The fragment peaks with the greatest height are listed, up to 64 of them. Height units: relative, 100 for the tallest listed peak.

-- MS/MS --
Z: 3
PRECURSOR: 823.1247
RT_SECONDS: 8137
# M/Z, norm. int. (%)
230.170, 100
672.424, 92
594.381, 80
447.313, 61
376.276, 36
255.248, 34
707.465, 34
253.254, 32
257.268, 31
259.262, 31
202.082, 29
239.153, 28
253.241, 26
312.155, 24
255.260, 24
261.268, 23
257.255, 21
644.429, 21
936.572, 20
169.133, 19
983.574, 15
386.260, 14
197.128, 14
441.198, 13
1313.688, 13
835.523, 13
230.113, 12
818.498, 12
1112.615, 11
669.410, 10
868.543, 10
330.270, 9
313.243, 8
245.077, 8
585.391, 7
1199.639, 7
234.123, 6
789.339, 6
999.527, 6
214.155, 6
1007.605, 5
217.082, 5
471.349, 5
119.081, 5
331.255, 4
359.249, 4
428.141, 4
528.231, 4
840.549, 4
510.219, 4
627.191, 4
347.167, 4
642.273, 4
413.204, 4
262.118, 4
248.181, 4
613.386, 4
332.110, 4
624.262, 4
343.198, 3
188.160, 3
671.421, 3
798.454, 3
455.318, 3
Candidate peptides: {"SNIK[TMT6plex]PVDESNFATQLFAK[TMT6plex]": "confident, 99%"}
Mods: a TMT 6/10/11-plex tag on K4 and a TMT 6/10/11-plex tag on K18
Calculated monoisotopic mass: 2466.3524 Da
Mass error: -0.1 ppm
Cleavages seen: 14 of 17
Protein: Nuclear pore complex protein Nup210 (MGAL_10B008439, A0A8B6F7I0)
Residues: 1205-1222
Organism: Mytilus galloprovincialis
Observed mass: 2466.352 Da
Ion assignments:
169.133 PV-CO internal
197.128 PV internal
202.082 b2
217.082 ES internal
230.113 TQ internal
230.170 cleaved tag
234.123 NF-CO internal
245.077 DE internal
262.118 NF internal
312.155 PVD internal
332.110 DES internal
343.198 TQL internal
359.249 y1-NH3
376.276 y1
441.198 PVDE internal
447.313 y2
455.318 K[TMT6plex]P internal
471.349 IK[TMT6plex] internal
528.231 PVDES internal
585.391 NIK[TMT6plex] internal
594.381 y3
642.273 PVDESN internal
644.429 a4
669.410 K[TMT6plex]PVD internal
672.424 b4
707.465 y4
818.498 y5-NH3
835.523 y5
840.549 a6
868.543 b6
936.572 y6
983.574 b7
1007.605 y7
1112.615 b8
1199.639 b9
1313.688 b10

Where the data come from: The biological material was derived from Mytilus galloprovincialis. Conditions of this sample: material: oocytes; multiplexed conditions: seawater control, DMSO 1.5 M, ethylene glycol 1.5 M, each cryoprotectant with flash freezing or monitored slow freezing; fraction: 5. Peptides were produced with trypsin as the protease. Data were collected on LTQ Orbitrap Elite.